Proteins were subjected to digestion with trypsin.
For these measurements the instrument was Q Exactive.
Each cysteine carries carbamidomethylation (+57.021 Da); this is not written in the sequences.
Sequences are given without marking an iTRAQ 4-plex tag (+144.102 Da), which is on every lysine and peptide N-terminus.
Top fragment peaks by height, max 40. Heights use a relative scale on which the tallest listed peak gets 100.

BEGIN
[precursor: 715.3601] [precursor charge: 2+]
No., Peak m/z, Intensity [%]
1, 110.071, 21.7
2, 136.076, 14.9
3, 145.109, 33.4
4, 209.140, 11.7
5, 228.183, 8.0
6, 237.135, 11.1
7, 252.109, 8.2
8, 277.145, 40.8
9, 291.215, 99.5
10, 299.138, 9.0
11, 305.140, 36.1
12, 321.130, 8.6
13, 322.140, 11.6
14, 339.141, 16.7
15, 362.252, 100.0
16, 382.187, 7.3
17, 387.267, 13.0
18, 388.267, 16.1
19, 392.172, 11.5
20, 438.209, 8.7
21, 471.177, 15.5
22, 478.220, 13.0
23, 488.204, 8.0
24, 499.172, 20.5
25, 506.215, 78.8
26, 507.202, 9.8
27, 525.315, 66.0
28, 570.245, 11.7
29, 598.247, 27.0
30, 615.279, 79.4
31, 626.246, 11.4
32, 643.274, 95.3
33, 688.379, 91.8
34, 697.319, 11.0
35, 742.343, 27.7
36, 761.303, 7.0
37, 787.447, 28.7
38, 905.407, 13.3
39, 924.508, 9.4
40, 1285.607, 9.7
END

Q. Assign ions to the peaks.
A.
* 291.215 = y1 +K
* 362.252 = y2 +A
* 525.315 = y3 +Y
* 688.379 = y4 +Y
* 787.447 = y5 +V
* 924.508 = y6 +H
* 305.140 = b1 +C
* 392.172 = b2 +S
* 506.215 = b3 +N
* 643.274 = b4 +H
* 322.140 = b4²⁺
* 742.343 = b5 +V
* 905.407 = b6 +Y
* 488.204 = b3-H2O
* 626.246 = b4-NH3
* 277.145 = a1
* 478.220 = a3
* 615.279 = a4
* 209.140 = internal-HV-CO
* 237.135 = internal-HV
* 252.109 = internal-NH
* 321.130 = internal-SNH-H2O
* 339.141 = internal-SNH
* 438.209 = internal-SNHV
* 110.071 = immonium H
* 136.076 = immonium Y
* 145.109 = cleaved tag

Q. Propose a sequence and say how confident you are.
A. CSNHVYYAK
Probability correct: 99%
Also possible: none in contention

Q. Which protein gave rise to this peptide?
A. Acrosin-binding protein (Acrbp, Q3V140), residues 110 to 118.

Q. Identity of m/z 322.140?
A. The identity of the m/z 322.140 peak is b4²⁺: the first 4 residues (CSNH), charge 2+.

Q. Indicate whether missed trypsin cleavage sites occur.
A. There are none.

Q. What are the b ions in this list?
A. b1, b2, b3, b4, b5 and b6.